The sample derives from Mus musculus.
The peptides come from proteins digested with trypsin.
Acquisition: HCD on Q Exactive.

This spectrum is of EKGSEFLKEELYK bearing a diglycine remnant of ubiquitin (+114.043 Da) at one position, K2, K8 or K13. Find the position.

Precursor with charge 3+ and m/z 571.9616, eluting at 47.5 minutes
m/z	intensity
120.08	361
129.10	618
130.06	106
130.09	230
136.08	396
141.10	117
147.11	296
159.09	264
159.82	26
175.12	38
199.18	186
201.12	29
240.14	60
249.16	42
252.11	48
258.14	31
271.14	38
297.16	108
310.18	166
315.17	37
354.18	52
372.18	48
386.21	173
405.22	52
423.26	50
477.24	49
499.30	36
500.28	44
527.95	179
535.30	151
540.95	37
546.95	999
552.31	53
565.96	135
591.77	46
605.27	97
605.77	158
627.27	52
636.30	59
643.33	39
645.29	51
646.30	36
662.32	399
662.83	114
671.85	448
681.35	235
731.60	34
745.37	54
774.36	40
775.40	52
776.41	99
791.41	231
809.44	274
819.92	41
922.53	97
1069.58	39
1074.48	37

Judged by y8 2+ at 535.30, y11 2+ at 671.85 and y6 at 809.44, the fit is to K2 and not to K8. The signal assigned to y1 at 147.11, y11 2+ at 671.85 and y6 at 809.44 is compatible with K2 and not with K13. The modification is assigned to K2: EK[+114.0429]GSEFLKEELYK.

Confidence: 99%
Peaks accounted for:
mz,ion
147.11,y1
310.18,y2
423.26,y3
552.31,y4
681.35,y5
809.44,y6
405.22,y6 2+
922.53,y7
1069.58,y8
535.30,y8 2+
643.33,y10 2+
671.85,y11 2+
645.29,b5
646.30,b10 2+
129.10,y1-H2O
130.09,y1-NH3
354.18,b2-H2O
627.27,b5-H2O
565.96,precursor-H2O 3+
240.14,internal KE-H2O
258.14,internal KE
120.08,imm. F
136.08,imm. Y